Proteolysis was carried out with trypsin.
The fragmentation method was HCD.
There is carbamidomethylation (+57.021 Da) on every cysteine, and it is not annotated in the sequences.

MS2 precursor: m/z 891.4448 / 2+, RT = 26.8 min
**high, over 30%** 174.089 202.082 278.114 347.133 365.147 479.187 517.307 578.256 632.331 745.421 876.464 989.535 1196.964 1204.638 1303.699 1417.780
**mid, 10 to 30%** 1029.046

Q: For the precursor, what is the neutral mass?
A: 1780.875 Da [(m/z − 1.00728) × 2].

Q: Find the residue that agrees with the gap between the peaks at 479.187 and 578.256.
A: The gap amounts to 99.069; the matching residue is valine (V) at residue mass 99.068.

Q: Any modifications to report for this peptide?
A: No modifications to list.

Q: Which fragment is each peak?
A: y4+ 517.31, y5+ +D 632.33, y6+ +L 745.42, y7+ +M 876.46, y8+ +I 989.54, y10+ +NT 1204.64, y11+ +V 1303.70, b2+ +NS 202.08, b3+ +Y 365.15, b4+ +N 479.19, b5+ +V 578.26, b3-H2O+ 347.13, a2+ 174.09, internal YN 278.11

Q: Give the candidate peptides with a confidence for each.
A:
1. NSYNVNTIMLDQNKK | 0.99

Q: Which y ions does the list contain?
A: y4, y5, y6, y7, y8, y10 and y11.